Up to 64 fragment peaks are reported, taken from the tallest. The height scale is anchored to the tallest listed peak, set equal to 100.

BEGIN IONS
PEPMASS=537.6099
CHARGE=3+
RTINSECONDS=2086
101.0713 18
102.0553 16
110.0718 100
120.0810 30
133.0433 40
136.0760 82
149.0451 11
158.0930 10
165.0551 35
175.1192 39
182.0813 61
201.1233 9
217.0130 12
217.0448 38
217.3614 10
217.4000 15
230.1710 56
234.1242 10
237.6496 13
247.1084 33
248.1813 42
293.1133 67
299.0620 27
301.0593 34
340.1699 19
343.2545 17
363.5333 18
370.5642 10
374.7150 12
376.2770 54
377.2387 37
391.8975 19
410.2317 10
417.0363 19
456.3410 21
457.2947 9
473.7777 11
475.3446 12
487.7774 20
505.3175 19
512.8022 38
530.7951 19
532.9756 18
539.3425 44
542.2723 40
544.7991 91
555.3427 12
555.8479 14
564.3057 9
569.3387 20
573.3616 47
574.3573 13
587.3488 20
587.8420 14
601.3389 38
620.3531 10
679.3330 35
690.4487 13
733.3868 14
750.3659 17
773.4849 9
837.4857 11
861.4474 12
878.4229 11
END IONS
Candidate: [+229.1629]-FPVC[+57.0215]QAHGYFR - 0.99
Mods: a TMT 6/10/11-plex tag on the N-terminus and carbamidomethylation on C4
Molecular formula: C72[13C]4H108N19[15N]O17S
Error: +3.2 ppm
Bond coverage: 7 of 10
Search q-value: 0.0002
Protein match: Serine/threonine-protein kinase STK11 (Stk11, D4AE59)
Residues: 148-158
Taxon: Rattus norvegicus
Observed mass: 1609.808 Da
Residues whose order the peaks leave open: P2-V3, G8-F10
Peaks accounted for:
m/z 101.0713: immonium Q
m/z 110.0718: immonium H
m/z 120.0810: immonium F
m/z 133.0433: immonium C(cam)
m/z 136.0760: immonium Y
m/z 158.0930: y1-NH3
m/z 175.1192: y1
m/z 230.1710: cleaved tag
m/z 340.1699: y5^2
m/z 377.2387: b1
m/z 542.2723: y4
m/z 555.3427: b3-H2O
m/z 573.3616: b3
m/z 679.3330: y5
m/z 733.3868: b4
m/z 750.3659: y6
m/z 861.4474: b5
m/z 878.4229: y7

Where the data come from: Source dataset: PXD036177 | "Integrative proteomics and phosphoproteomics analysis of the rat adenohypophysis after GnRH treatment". The specimen is from Rattus norvegicus. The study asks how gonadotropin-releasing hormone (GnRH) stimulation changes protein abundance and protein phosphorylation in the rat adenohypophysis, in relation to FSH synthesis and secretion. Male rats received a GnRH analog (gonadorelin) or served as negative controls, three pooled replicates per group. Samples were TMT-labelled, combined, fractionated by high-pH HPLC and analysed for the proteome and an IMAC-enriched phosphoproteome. Sample conditions: material: adenohypophysis; multiplexed conditions: negative control and GnRH (gonadorelin) treated. Digested with trypsin. Acquisition: HCD on Q Exactive HF.